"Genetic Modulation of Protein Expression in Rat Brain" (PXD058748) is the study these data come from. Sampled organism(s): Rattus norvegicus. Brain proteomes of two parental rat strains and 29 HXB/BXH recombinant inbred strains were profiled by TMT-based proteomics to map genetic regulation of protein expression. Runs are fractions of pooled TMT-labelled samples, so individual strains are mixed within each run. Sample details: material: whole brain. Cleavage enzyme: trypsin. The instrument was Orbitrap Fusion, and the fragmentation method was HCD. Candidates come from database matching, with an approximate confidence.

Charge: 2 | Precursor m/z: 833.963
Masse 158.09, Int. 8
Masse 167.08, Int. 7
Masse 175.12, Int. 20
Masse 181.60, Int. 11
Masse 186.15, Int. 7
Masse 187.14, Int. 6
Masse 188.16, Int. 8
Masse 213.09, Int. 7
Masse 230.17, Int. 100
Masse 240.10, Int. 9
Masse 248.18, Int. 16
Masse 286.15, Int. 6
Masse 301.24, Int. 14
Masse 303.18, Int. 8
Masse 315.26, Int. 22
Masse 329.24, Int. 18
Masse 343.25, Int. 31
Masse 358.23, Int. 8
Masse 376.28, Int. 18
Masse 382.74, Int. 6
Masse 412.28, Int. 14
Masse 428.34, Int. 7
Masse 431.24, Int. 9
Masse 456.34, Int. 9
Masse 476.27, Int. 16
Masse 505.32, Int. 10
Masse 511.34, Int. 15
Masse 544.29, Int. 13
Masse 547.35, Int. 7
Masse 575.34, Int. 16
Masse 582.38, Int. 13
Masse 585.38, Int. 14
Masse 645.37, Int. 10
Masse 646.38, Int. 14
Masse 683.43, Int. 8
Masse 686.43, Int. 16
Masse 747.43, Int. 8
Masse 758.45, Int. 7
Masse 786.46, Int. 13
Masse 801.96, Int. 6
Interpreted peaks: {"376.28": "y1+", "505.32": "y2+", "343.25": "b1+", "456.34": "b2+", "585.38": "b3+", "686.43": "b4+", "786.46": "y5-CH4SO+", "315.26": "a1+", "428.34": "a2+", "801.96": "p-CH4SO++", "230.17": "cleaved tag"}
Peptide: (tmt)-IIETMPM(ox)TEK(tmt) (50%); else (tmt)-IIETM(ox)PMTEK(tmt) (50%)
These differ only in where the modification sits.
Measured neutral mass: 1665.911 Da